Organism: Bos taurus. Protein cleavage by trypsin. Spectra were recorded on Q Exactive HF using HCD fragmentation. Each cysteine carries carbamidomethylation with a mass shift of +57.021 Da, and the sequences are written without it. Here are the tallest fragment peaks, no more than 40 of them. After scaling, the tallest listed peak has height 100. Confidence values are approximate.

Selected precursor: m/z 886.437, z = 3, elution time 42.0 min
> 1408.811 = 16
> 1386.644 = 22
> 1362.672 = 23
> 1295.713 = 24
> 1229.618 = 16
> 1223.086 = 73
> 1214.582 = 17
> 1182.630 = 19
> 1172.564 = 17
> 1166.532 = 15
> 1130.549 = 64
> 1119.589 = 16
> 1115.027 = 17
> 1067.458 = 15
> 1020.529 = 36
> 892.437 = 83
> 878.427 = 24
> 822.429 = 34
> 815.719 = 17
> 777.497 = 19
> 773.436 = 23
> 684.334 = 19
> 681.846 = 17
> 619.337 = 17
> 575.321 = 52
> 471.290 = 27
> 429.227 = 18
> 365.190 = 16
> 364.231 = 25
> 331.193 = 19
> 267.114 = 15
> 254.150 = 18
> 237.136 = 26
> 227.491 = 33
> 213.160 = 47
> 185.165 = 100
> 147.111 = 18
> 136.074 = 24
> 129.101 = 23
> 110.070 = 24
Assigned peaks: 129.101 [y(1)-H2O] | 136.074 [Imm-Y] | 147.111 [y(1)] | 185.165 [a(2)] | 213.160 [b(2)] | 429.227 [b(4)] | 815.719 [y(21)(3+)] | 892.437 [y(7)] | 1020.529 [y(8)] | 1067.458 [b(10)] | 1115.027 [y(19)(2+)] | 1119.589 [y(9)] | 1166.532 [b(11)] | 1172.564 [y(20)(2+)] | 1214.582 [y(21)-NH3(2+)] | 1223.086 [y(21)(2+)]
Interpretation: IVTDSQTNEGVLCVVKPLNYEEK plus a sodium ion in place of a proton (+21.982 Da), site not determined [uncertain, 40%]; else something else [uncertain, 60%]
Observed mass: 2656.289 Da